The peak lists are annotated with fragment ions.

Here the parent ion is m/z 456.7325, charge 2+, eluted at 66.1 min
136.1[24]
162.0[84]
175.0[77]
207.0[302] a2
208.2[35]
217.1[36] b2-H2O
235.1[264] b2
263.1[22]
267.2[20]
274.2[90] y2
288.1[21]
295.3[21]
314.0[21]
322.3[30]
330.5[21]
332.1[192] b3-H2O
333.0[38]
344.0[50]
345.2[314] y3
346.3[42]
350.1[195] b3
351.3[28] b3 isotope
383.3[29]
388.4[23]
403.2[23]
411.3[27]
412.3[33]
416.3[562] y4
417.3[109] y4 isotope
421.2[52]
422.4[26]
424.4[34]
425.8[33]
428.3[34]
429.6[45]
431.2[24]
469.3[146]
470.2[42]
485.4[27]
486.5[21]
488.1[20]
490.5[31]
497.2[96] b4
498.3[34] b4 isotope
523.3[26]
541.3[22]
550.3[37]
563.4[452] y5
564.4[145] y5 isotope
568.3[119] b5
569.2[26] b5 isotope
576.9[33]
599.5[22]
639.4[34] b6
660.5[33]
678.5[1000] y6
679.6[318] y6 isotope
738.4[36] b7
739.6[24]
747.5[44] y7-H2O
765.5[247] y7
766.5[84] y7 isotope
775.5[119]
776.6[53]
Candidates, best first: {"FSDFAAVR": 0.99}
Modified residues: none
Molecular formula: C42H61N11O12
Monoisotopic mass: 911.4501 Da
Bonds covered: 7 of 7
Protein: Dynamin-related protein 1C (LOC123095883, W5ERE6)
Position in protein: 98-105
Observed mass: 911.450 Da

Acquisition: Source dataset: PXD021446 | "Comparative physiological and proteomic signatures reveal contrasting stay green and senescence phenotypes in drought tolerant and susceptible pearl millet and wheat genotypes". Organisms in this study: Triticum aestivum and [Pennisetum] glaucum subsp. monodii. SDS/phenol protein extraction, SDS-PAGE pre-fractionation, in-gel trypsin digestion; 1 µg peptides on EASY-Spray C18 50 cm column, 90 min gradient, nESI-MS/MS on LTQ Orbitrap Elite, top-20 CID data-dependent acquisition; NSAF label-free quantification. Conditions of this sample: extract: total protein, SDS-PAGE pre-fractionated, in-gel tryptic digest. Digestion protease: trypsin. Recorded with CID fragmentation (instrument: LTQ Orbitrap Elite). Fragment masses are of low resolution, good to about 0.5 m/z.